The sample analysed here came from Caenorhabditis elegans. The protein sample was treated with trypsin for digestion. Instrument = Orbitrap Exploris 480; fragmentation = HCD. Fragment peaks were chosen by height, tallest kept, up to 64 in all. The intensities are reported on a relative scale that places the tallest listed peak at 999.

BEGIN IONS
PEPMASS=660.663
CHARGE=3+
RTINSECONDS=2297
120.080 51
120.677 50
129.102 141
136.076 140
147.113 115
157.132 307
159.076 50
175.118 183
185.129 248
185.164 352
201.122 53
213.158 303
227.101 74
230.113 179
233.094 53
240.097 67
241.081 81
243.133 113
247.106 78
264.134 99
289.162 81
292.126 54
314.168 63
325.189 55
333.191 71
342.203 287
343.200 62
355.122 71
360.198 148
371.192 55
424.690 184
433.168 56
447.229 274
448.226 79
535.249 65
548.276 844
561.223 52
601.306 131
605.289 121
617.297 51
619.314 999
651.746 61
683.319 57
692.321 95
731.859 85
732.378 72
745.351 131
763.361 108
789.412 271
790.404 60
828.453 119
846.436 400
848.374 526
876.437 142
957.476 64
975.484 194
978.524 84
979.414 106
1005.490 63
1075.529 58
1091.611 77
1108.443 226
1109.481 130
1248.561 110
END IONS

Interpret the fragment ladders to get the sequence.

The 3+ precursor at m/z 660.663 corresponds to a neutral mass of 1978.967 Da.

Here is the y series, read from the C-terminus and starting from water plus a proton (19.018):
y1 175.118: +156.100 = R
y2 289.162: +114.044 = N
y3 360.198: +71.036 = A
y4 447.229: +87.031 = S
y5 548.276: +101.047 = T
y6 619.314: +71.038 = A
y8 789.412: +170.098 = a gap that may be A + V, or G + L/I (this step gives no order)
y9 846.436: +57.024 = G
y10 975.484: +129.048 = E
From the end of the y ladder to the whole peptide (MH+): 1004.49 = a gap (residues unknown)

b ladder, starting at 1.007 for a proton, read from the N-terminus:
b2 185.129: +184.122 = a gap that may be A + L/I (this step gives no order)
b3 314.168: +129.039 = E
b5 605.289: +291.121 = a gap that may be Q + Y (this step gives no order)
b6 692.321: +87.032 = S
b7 763.361: +71.040 = A
b8 876.437: +113.076 = L/I
b9 1005.490: +129.053 = E
b? 1248.561: +243.071 = a gap that may be D + Q, or E + N (this step gives no order)

The complement of y 789.412 lies 56.99 from b 1248.561: G
The complement of y 619.314 lies 113.11 from b 1248.561: L/I

Partial sequence: [184.122]E[291.121]SALEEGGLATSANR. L stands for leucine or isoleucine, which have the same mass.

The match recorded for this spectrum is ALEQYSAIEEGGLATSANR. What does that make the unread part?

184.122 = AL (calculated 184.121)
291.121 = QY (calculated 291.122)
The peptide's calculated mass is 1978.960 Da.

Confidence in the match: 0.99
Peak labels:
136.076  Imm-Y
157.132  a2
159.076  internal SA
175.118  y1
185.129  b2
243.133  internal LE
264.134  internal QY-CO
289.162  y2
292.126  internal QY
314.168  b3
360.198  y3
371.192  internal LEQ
447.229  y4
548.276  y5
601.306  y6-H2O
605.289  b5
619.314  y6
692.321  b6
745.351  b7-H2O
763.361  b7
789.412  y8
846.436  y9
876.437  b8
957.476  y10-H2O
975.484  y10
1005.490  b9
1248.561  b12